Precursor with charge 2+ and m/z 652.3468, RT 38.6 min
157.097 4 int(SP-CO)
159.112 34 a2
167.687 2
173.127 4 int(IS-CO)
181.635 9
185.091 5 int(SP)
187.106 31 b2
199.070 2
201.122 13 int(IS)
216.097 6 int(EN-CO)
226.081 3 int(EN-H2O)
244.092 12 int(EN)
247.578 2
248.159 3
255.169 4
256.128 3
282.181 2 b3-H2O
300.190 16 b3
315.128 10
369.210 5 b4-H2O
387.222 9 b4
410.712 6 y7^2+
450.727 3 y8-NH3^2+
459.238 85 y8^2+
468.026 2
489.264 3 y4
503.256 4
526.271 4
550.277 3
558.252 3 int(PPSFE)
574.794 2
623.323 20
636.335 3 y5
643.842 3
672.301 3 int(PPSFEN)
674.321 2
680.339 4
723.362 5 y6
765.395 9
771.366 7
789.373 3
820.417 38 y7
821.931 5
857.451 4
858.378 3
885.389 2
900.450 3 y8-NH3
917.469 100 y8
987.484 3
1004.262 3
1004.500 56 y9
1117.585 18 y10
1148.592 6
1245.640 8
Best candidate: SVISPPSFENVK
Certainty: 0.99
Formula: C59H94N14O19
Precursor mass error: -2.2 ppm
Intensity explained: 78%
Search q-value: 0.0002
Protein match: Cell division control protein 42 (CDC42, P19073)
Stretches of unproven order: S1-V2, E9-K12

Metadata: Material from Saccharomyces cerevisiae was analysed. Experimental condition: strain: BY4741; material: isolated vacuoles; genotype: wild type; time: stationary phase. Digestion: trypsin. Acquisition: HCD on Orbitrap Eclipse.